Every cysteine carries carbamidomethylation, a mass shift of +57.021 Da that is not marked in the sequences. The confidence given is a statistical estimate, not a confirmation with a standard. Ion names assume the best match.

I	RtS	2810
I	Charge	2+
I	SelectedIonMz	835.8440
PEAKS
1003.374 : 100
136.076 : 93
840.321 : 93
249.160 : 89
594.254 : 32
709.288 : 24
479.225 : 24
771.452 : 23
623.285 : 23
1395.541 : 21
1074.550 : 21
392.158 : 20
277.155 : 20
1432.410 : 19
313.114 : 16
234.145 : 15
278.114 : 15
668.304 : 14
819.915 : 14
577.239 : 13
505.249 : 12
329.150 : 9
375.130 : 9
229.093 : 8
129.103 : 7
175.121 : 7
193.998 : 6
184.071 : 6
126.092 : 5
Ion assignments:
- y2, 234.145
- y4, 479.225
- y5, 594.254
- y6, 709.288
- y7, 840.321
- y8, 1003.374
- b2, 277.155
- b4, 505.249
- b5, 668.304
- y1-18, 129.103
- y5-17, 577.239
- a2, 249.160
- int. NN, 229.093
- int. YN, 278.114
- int. YNN, 392.158
- imm Y, 136.076
Candidate sequences: {"LYNNYYMDDNMSK": 0.99}
Elemental formula: C72H103N17O25S2 | Calculated mass: 1669.6752 Da | Precursor mass error: -1.1 ppm | Intensity explained: 76% | Bond coverage: 8 of 12 | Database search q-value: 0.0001 | Organism: Plasmodium falciparum | Neutral mass: 1669.673 Da | Order not shown by the fragments: L1-Y2, N10-M11, S12-K13

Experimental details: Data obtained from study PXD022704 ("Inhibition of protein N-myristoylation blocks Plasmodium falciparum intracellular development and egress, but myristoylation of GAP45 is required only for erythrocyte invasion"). Origin (species): Plasmodium falciparum 3D7. Recorded for this sample: strain: 3D7; material: schizont-stage parasites (saponin-lysed infected erythrocytes); treatment: vehicle (DMSO); time: 11 hours labelling, 34 to 45 hours post-invasion; medium: RPMI 1640 with Albumax II; extract: YnMyr-labelled proteins, neutravidin enriched. Digestion protease: trypsin. MS used: Q Exactive.